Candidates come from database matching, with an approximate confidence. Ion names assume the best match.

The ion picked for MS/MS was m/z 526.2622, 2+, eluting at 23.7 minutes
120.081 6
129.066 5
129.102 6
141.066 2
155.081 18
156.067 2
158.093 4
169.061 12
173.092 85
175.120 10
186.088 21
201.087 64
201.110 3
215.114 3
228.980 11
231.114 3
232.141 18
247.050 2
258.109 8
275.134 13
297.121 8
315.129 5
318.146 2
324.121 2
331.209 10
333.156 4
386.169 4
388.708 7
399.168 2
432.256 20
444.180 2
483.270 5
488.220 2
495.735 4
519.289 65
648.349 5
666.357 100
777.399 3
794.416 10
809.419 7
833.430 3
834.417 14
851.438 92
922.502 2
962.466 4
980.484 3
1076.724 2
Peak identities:
- 175.120: y1
- 232.141: y2
- 331.209: y3
- 432.256: y4
- 519.289: y5
- 666.357: y6
- 794.416: y7
- 851.438: y8
- 980.484: y9
- 201.087: b2
- 258.109: b3
- 386.169: b4
- 158.093: y1-NH3
- 215.114: y2-NH3
- 648.349: y6-H2O
- 388.708: y7-H2O^2
- 833.430: y8-H2O
- 834.417: y8-NH3
- 962.466: y9-H2O
- 173.092: a2
- 186.088: int GQ
- 297.121: int EGQ-H2O
- 315.129: int EGQ
- 333.156: int GQF
- 120.081: imm F
Suggested sequence: AEGQFSTVGR
Match confidence: very strong
Other contenders: none in contention
Mods: none | Formula: C44H70N14O16 | Error: +0.4 ppm | Bonds covered: 9 of 9 | Order not fixed by the main ion series: none

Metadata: Experimental condition: organism: Metallosphaera javensis; material: whole cells; treatment: none (host monoculture). The proteins had been digested by trypsin. Note that the data were acquired on Orbitrap Exploris 480 with HCD fragmentation.